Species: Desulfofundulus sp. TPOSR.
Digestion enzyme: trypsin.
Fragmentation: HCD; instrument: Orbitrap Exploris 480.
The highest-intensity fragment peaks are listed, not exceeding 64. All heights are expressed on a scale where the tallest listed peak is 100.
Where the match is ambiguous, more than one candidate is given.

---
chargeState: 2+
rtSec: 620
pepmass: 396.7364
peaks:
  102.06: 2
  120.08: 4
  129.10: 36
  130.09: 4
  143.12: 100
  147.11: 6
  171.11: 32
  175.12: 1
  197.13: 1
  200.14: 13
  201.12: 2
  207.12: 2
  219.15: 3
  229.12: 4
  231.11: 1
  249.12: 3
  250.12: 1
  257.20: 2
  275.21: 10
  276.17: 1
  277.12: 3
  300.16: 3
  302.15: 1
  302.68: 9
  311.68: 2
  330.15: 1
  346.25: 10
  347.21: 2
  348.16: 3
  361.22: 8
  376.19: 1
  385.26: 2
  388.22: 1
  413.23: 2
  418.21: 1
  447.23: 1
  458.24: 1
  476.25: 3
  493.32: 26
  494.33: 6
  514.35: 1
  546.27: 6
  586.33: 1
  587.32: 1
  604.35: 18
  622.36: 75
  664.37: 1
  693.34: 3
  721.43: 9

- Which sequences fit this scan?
  AVEFAKK, probability 0.99

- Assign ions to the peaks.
  147.11	y1 +K
275.21	y2 +K
346.25	y3 +A
493.32	y4 +F
622.36	y5 +E
311.68	y5++
721.43	y6 +V
361.22	y6++
171.11	b2 +AV
300.16	b3 +E
447.23	b4 +F
129.10	y1-H2O
130.09	y1-NH3
257.20	y2-H2O
604.35	y5-H2O
302.68	y5-H2O++
143.12	a2
388.22	p-NH3++
200.14	internal AK
201.12	internal VE-CO
229.12	internal VE
249.12	internal EF-CO
277.12	internal EF
330.15	internal EFA-H2O
347.21	internal FAK
348.16	internal EFA
376.19	internal VEF
476.25	internal EFAK
102.06	imm. E
120.08	imm. F

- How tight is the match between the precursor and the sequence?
  From the calculated m/z, 396.7343, an error of +5.2 ppm follows.

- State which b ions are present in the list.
  b2, b3 and b4.

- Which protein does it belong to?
  Homocitrate synthase (nifV, A0A6N7IQ17, Desulfofundulus thermobenzoicus), residues 129 to 135 (shared; other genes: 1).

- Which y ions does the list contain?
  y1, y2, y3, y4, y5 and y6.